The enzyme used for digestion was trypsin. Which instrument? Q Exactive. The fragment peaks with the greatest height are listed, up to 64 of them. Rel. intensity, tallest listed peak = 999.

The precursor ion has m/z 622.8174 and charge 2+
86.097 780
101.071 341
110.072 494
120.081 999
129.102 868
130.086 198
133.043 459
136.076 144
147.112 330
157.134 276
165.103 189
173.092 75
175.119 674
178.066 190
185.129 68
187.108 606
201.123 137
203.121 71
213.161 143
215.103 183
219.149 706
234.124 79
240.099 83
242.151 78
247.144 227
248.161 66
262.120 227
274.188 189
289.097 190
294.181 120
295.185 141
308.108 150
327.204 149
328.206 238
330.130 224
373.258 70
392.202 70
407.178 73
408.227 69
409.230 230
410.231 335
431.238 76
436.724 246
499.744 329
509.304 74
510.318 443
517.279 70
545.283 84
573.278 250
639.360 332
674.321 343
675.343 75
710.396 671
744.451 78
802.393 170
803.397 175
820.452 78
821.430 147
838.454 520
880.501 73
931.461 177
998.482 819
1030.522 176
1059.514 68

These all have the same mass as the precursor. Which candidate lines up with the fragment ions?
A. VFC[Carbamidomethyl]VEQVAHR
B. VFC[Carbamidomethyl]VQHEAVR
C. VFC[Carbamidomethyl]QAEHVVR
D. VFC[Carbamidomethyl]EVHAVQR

Choose C, VFC[Carbamidomethyl]QAEHVVR. Totals of matched b and y ions: 7 for A, 8 for B, 12 for C and 7 for D.

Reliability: high, 90%
Peak identities:
mz,ion
175.119,y1+
274.188,y2+
373.258,y3+
510.318,y4+
639.360,y5+
710.396,y6+
838.454,y7+
998.482,y8+
499.744,y8++
573.278,y9++
247.144,b2+
407.178,b3+
820.452,y7-H2O+
821.430,y7-NH3+
219.149,a2+
289.097,internal C[Carbamidomethyl]Q
308.108,internal FC[Carbamidomethyl]
101.071,Q immonium
110.072,H immonium
120.081,F immonium
133.043,C(cam) immonium